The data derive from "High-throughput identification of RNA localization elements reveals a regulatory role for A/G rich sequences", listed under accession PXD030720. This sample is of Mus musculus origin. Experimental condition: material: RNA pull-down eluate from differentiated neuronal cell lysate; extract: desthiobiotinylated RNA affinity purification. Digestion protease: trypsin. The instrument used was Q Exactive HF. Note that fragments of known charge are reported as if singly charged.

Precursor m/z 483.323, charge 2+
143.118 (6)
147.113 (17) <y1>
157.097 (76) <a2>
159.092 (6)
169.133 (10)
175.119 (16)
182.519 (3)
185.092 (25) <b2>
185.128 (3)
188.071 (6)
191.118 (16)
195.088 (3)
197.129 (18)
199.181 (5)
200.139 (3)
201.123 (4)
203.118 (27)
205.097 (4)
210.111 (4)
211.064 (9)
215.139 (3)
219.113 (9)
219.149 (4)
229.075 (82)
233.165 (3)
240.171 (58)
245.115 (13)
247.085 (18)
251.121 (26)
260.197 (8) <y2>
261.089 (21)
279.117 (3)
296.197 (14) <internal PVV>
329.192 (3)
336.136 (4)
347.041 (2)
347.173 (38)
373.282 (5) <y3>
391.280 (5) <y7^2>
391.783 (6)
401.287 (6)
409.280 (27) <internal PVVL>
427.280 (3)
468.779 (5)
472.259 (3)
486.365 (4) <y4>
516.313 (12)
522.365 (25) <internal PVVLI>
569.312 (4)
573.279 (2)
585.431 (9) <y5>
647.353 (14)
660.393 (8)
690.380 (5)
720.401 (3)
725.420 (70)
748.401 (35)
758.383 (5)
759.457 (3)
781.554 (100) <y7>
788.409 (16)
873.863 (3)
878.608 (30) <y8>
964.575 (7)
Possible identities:
- SPPVVLILK - 0.99
Modifications: none
Molecular formula: C47H84N10O11
Monoisotopic mass: 964.6321 Da
Explained intensity: 35%
Bond coverage: 7 of 8
Protein's organism: Mus musculus
Measured neutral mass: 964.631 Da